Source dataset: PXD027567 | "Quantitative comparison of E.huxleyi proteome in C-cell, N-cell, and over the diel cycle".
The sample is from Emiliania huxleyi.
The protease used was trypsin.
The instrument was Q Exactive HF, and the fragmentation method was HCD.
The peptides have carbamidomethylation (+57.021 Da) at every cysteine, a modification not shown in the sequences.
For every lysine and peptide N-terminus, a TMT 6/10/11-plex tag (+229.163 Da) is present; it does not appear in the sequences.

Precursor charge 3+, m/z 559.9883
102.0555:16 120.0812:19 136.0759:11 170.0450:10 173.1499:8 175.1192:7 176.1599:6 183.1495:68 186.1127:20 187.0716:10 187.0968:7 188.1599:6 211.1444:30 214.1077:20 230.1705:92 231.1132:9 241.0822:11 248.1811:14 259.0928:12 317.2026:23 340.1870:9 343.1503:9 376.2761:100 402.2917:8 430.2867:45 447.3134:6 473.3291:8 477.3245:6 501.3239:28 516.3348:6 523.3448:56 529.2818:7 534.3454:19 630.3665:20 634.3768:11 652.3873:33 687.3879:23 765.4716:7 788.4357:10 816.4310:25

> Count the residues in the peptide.
It contains 11 residues.

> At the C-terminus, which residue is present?
K, lysine.

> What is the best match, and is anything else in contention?
#1 SLAEGEPLEFK	very high, 99%

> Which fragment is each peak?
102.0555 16 immonium E
120.0812 19 immonium F
136.0759 11 none
170.0450 10 none
173.1499 8 none
175.1192 7 none
176.1599 6 none
183.1495 68 internal PL-CO
186.1127 20 none
187.0716 10 internal EG
187.0968 7 none
188.1599 6 none
211.1444 30 internal PL
214.1077 20 none
230.1705 92 cleaved tag
231.1132 9 none
241.0822 11 none
248.1811 14 none
259.0928 12 none
317.2026 23 b1
340.1870 9 internal EPL
343.1503 9 none
376.2761 100 y1
402.2917 8 a2
430.2867 45 b2
447.3134 6 none
473.3291 8 a3
477.3245 6 none
501.3239 28 b3
516.3348 6 none
523.3448 56 y2
529.2818 7 none
534.3454 19 none
630.3665 20 b4
634.3768 11 y3-H2O
652.3873 33 y3
687.3879 23 b5
765.4716 7 y4
788.4357 10 a6
816.4310 25 b6

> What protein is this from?
CSD domain-containing protein (EMIHUDRAFT_49364, R1DHM9), residues 40 to 50.